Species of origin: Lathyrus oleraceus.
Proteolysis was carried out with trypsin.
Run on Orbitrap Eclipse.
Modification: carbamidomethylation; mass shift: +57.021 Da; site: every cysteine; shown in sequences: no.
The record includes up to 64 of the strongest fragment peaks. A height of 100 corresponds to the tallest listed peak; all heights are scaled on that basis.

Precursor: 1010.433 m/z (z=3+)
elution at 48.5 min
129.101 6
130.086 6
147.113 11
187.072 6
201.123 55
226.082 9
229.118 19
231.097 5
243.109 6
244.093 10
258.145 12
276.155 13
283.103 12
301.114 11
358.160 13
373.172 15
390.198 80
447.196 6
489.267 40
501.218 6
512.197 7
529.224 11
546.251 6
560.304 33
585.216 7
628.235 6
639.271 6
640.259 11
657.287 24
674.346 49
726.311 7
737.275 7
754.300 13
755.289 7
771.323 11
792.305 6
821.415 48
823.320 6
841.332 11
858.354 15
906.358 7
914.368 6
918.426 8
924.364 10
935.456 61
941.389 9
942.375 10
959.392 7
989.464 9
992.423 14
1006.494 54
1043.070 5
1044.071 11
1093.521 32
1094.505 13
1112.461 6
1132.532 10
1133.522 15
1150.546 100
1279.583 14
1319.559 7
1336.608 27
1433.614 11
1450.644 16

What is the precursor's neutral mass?
3028.277 Da, i.e. (m/z − 1.00728) × 3.

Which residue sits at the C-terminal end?
Lysine [K].

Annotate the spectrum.
147.113 y1 +K | 276.155 y2 +E | 390.198 y3 +N | 489.267 y4 +V | 560.304 y5 +A | 674.346 y6 +N | 821.415 y7 +F | 935.456 y8 +N | 1006.494 y9 +A | 1093.521 y10 +S | 1150.546 y11 +G | 1279.583 y12 +E | 1336.608 y13 +G | 1450.644 y14 +N | 992.423 y19²⁺ | 229.118 b2 +DL | 358.160 b3 +E | 529.224 b5 +GN | 657.287 b6 +Q | 771.323 b7 +N | 858.354 b8 +S | 959.392 b9 +T | 129.101 y1-H2O | 130.086 y1-NH3 | 258.145 y2-H2O | 373.172 y3-NH3 | 918.426 y8-NH3 | 989.464 y9-NH3 | 1132.532 y11-H2O | 1133.522 y11-NH3 | 1433.614 y14-NH3 | 512.197 b5-NH3 | 639.271 b6-H2O | 640.259 b6-NH3 | 754.300 b7-NH3 | 841.332 b8-NH3 | 941.389 b9-H2O | 942.375 b9-NH3 | 201.123 a2 | 187.072 internal-EG | 226.082 internal-EN-H2O | 231.097 internal-TE | 243.109 internal-NQ | 244.093 internal-EN | 283.103 internal-EGN-H2O | 301.114 internal-EGN | 447.196 internal-ANFN

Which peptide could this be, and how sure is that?
- DLEGNQNSTSTSDTENGEGSANFNAVNEK (prob. 99%)

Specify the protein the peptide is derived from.
ALBINO3-like protein 1 (KIW84_052808, A0A9D4WQV0, Pisum sativum), residues 472 to 500.

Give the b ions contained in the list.
b2, b3, b5, b6, b7, b8 and b9.

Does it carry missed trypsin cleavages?
No.

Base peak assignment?
At m/z 1150.546: y11, corresponding to the last 11 residues (GSANFNAVNEK), charge 1+.